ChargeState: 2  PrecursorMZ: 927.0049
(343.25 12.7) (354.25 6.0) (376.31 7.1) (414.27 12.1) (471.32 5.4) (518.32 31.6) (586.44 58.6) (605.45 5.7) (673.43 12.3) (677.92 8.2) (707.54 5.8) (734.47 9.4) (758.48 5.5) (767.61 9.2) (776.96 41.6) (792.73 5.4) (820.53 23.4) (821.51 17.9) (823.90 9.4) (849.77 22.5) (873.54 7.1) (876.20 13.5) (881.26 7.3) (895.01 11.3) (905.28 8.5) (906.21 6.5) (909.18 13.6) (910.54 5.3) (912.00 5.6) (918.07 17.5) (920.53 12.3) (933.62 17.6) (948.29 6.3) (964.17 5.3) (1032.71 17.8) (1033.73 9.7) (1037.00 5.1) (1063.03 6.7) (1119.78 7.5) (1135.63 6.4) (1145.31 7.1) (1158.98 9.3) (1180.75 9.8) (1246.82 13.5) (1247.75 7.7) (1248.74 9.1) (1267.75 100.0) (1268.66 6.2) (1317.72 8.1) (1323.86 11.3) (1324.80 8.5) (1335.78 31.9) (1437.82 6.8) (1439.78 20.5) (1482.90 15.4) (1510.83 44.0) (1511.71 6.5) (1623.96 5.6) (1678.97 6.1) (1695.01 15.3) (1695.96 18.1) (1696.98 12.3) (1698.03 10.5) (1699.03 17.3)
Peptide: [+229.1629]-LAGDSFIVSSEFPVR
Certainty: 99%
Lower-ranked matches: -
Modified residues: a TMT 6/10/11-plex tag on the N-terminus
Theoretical neutral mass: 1851.9934 Da
Error: +1.0 ppm
Intensity explained: 57%
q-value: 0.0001
Source protein: TATA box-binding protein-associated factor RNA polymerase I subunit D (TAF1D, Q9H5J8)
Protein's organism: Homo sapiens
Precursor neutral mass: 1851.995 Da
Order not shown by the fragments: S10-E11, P13-V14
Peak identities: 518.32: y4; 734.47: y6; 821.51: y7; 920.53: y8; 1180.75: y10; 1267.75: y11; 1439.78: y13; 1510.83: y14; 343.25: b1; 414.27: b2; 471.32: b3; 586.44: b4; 673.43: b5; 820.53: b6; 933.62: b7; 1032.71: b8; 1119.78: b9; 1335.78: b11; 1482.90: b12; 1678.97: b14; 354.25: y3-NH3; 1317.72: b11-H2O; 918.07: precursor-H2O(2+); 1268.66: y11 13C; 1511.71: y14 13C

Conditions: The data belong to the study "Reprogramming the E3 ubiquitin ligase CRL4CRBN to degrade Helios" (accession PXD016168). The sample was prepared from Homo sapiens. The sample: run type: fraction series; strain: Jurkat; material: cells; health: T-cell acute lymphoblastic leukemia cell line; time: 4 hours; tmt channels: vehicle (DMSO) x3, ALV1 1 µM, ALV2 1 µM; fraction: 17. Protease: trypsin. Setup: Orbitrap Fusion Lumos, CID. Fragment masses are of low resolution, good to about 0.5 m/z.